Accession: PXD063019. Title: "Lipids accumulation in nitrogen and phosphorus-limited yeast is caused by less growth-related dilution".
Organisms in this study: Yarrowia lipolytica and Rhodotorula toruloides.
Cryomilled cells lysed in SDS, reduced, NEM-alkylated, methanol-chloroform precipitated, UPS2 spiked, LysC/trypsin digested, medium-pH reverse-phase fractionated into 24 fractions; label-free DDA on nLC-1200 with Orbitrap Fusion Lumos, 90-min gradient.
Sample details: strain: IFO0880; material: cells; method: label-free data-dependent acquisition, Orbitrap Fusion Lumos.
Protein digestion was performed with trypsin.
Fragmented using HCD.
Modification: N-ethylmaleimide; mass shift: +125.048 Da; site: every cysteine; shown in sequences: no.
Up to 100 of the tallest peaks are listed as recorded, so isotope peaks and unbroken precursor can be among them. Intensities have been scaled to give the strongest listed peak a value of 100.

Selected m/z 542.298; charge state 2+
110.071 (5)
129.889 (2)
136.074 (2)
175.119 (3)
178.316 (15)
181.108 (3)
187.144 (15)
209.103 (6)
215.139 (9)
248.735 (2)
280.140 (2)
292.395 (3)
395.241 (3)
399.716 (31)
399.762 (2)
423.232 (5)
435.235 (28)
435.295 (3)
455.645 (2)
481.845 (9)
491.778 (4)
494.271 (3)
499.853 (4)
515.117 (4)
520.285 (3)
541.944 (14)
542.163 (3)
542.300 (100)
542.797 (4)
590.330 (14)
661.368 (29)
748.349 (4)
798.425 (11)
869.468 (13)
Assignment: TLAHASQVTR (very high, 99%)
Elemental formula: C45H78N16O15; Backbone bonds with an ion: 6 of 9; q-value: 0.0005; Precursor neutral mass: 1082.581 Da; Stretches of unproven order: S6-T9
Peaks accounted for: 110.071 [imm H], 175.119 [y1], 181.108 [internal AH-28], 187.144 [a2], 209.103 [internal AH], 215.139 [b2], 280.140 [internal AHA], 395.241 [a4], 399.716 [y7(2+)], 423.232 [b4], 435.235 [y8(2+)], 491.778 [y9(2+)], 494.271 [b5], 542.300 [precursor(2+)], 542.797 [precursor(2+) M+1], 590.330 [y5], 661.368 [y6], 798.425 [y7], 869.468 [y8]